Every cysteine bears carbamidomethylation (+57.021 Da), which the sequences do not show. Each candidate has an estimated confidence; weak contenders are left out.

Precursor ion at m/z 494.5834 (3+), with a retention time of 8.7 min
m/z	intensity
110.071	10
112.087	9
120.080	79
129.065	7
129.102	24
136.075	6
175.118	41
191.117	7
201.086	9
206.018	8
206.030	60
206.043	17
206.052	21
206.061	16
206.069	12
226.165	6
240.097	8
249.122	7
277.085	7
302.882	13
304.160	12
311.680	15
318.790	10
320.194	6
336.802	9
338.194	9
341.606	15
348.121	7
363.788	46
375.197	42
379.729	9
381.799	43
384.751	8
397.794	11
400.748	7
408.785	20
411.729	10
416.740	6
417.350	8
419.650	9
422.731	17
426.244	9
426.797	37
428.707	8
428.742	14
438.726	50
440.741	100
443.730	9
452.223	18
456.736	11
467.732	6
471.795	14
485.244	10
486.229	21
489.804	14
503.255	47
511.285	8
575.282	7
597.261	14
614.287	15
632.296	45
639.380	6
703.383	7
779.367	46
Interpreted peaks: y1 (175.118), y2 (304.160), y3 (375.197), y4 (503.255), y5 (632.296), y6 (779.367), b2^2 (129.102), b6 (703.383), y4-18 (485.244), y4-17 (486.229), y5-18 (614.287), b6-64 (639.380), internal M(+15.99)EA (348.121), Imm-R-17 (112.087), Imm-F (120.080)
Rank 1: KKVM(+15.99)EAFEQAER (prob. 99%)
Mods: oxidation on M4; Monoisotopic mass: 1480.7344 Da; Precursor mass error: -4.1 ppm; Matched intensity: 34%; Bonds covered: 7 of 11; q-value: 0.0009; Protein's organism: Mus musculus

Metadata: The specimen is from Mus musculus. Conditions of this sample: genotype: wild type; treatment: anti-DBT antibody pull-down. Enzymatic digestion was performed using trypsin. Fragmentation: HCD; instrument: Q Exactive.